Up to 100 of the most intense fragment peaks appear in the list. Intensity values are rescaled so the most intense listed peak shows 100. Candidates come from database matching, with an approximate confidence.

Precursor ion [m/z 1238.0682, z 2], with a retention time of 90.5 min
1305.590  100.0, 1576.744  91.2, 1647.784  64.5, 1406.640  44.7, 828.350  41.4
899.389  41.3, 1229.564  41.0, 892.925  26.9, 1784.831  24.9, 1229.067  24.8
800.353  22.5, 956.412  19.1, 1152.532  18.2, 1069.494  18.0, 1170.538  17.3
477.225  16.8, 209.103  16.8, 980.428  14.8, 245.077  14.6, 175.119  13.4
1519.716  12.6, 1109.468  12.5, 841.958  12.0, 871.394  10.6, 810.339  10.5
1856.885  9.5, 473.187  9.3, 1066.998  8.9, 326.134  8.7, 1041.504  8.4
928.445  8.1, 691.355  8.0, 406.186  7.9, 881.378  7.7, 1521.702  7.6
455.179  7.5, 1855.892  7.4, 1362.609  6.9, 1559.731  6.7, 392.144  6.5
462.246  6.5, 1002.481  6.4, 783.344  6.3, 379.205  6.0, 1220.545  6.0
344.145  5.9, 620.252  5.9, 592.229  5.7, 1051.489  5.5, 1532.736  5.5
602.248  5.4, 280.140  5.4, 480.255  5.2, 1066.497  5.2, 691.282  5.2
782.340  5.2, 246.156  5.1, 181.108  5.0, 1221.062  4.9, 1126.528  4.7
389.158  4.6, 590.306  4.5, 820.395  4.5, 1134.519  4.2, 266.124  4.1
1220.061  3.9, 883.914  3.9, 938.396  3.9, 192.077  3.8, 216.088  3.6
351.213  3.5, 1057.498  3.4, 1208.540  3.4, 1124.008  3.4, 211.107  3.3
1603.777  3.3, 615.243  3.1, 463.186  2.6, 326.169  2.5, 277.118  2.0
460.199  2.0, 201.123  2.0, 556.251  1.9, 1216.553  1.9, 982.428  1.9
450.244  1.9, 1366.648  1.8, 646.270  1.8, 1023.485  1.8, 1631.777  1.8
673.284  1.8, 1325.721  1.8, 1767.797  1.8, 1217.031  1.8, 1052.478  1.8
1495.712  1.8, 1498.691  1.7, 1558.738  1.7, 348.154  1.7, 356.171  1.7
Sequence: EVDEFAHAGLTPVEC(cam)ETIAC(cam)AR [0.99]
Modifications: carbamidomethylation on C15 and carbamidomethylation on C20
Precursor mass error: +0.5 ppm
Bonds covered: 20 of 21
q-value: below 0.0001
Neutral mass: 2474.122 Da
Residues the ladder does not order: E1-V2
Peak labels:
175.119	y1
246.156	y2
406.186	y3
477.225	y4
590.306	y5
691.355	y6
820.395	y7
980.428	y8
1109.468	y9
1208.540	y10
1305.590	y11
1406.640	y12
1519.716	y13
1576.744	y14
1647.784	y15
1784.831	y16
892.925	y16^2
1855.892	y17
928.445	y17^2
1066.497	y19^2
1124.008	y20^2
344.145	b3
473.187	b4
620.252	b5
828.350	b7
899.389	b8
956.412	b9
1069.494	b10
1170.538	b11
1495.712	b14
389.158	y3-NH3
460.199	y4-NH3
1558.738	y14-H2O
1559.731	y14-NH3
1767.797	y16-NH3
883.914	y16-H2O^2
1057.498	y19-H2O^2
211.107	b2-H2O
326.134	b3-H2O
455.179	b4-H2O
602.248	b5-H2O
673.284	b6-H2O
810.339	b7-H2O
881.378	b8-H2O
938.396	b9-H2O
1051.489	b10-H2O
1152.532	b11-H2O
201.123	a2
800.353	a7
871.394	a8
1041.504	a10
1229.067	p-H2O^2
1229.564	p-NH3^2
181.108	int(AH-CO)
209.103	int(AH)
245.077	int(DE)
266.124	int(HAG)
277.118	int(EF)
280.140	int(AHA)
326.169	int(PVE)
348.154	int(EFA)
356.171	int(FAH)
379.205	int(HAGL)
392.144	int(DEF)
615.243	int(PVEC(cam)E)
1066.998	y19^2 isotope
1856.885	y17 isotope

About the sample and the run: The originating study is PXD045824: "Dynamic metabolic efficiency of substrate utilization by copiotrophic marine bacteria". Species in the dataset: Alteromonas macleodii and Ruegeria pomeroyi DSS-3. Enzymatic digestion was performed using trypsin. Data acquired on Orbitrap Fusion.